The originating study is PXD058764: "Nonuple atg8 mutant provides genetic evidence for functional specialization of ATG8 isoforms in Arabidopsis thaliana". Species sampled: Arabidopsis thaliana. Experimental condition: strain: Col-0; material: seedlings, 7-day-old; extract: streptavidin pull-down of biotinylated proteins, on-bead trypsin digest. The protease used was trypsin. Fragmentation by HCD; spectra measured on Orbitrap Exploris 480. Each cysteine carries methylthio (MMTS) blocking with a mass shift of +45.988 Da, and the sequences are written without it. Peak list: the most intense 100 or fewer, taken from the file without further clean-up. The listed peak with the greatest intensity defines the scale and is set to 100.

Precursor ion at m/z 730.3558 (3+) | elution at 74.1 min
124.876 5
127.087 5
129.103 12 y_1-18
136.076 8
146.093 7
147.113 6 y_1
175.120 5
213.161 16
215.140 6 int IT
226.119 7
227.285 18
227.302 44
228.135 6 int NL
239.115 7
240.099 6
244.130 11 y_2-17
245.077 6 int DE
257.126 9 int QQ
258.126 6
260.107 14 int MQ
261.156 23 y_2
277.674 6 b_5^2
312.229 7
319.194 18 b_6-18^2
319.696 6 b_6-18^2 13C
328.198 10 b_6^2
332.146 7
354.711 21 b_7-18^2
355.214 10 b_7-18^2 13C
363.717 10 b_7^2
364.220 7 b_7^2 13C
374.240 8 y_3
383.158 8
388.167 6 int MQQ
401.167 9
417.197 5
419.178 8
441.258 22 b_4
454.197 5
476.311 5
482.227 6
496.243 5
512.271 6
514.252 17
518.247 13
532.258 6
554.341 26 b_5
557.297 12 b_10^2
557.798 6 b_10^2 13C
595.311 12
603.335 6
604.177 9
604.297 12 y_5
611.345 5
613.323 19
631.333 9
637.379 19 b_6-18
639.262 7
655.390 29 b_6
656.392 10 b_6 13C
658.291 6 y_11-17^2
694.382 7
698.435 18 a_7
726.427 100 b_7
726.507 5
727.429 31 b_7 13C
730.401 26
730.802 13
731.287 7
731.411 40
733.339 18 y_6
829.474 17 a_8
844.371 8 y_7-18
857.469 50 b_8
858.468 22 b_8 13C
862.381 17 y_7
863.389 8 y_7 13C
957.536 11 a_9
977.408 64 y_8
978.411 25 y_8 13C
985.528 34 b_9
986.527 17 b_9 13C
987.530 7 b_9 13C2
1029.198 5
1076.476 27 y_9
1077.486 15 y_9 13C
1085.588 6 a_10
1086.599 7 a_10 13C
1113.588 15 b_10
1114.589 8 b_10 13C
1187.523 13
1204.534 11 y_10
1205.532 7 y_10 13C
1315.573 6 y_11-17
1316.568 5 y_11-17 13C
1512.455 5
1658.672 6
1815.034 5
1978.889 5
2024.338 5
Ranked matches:
1. RGNLITAMQQVDEEDDINK | confident, 99%
Monoisotopic mass: 2188.0430 Da; Precursor mass error: +1.2 ppm; Measured neutral mass: 2188.046 Da; Order taken from the database: R1-L4